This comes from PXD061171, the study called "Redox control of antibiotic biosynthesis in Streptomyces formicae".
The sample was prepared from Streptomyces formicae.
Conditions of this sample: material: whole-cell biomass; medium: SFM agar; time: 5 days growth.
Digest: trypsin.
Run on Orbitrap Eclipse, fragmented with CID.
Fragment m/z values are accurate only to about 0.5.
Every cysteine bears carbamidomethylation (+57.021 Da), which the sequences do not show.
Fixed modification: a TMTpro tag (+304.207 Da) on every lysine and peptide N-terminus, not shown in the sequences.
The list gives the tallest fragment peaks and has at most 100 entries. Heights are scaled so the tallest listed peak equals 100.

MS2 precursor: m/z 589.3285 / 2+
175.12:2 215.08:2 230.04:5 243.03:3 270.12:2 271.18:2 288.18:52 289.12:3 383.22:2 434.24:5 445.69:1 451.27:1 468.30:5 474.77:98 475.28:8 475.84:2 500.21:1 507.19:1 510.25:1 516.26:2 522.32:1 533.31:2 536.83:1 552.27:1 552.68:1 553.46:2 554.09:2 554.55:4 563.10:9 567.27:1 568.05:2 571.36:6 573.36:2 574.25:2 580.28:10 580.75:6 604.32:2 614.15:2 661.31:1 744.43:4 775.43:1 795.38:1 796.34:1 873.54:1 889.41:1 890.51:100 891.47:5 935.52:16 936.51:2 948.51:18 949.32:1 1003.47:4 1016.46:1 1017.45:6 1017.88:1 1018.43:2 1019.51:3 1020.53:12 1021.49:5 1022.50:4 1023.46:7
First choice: EVAGNDIR (secure, 99%)
Modifications: only the fixed ones; Error: +0.1 ppm; Backbone bonds with an ion: 5 of 7; Source protein: Fe-S oxidoreductase (KY5_2719c, A0A291Q8C2); Observed mass: 1176.642 Da
Assigned peaks:
288.18 y2
434.24 b1
533.31 b2
580.28 precursor-H2O++
604.32 b3
744.43 y7
890.51 b6
891.47 b6 13C
1003.47 b7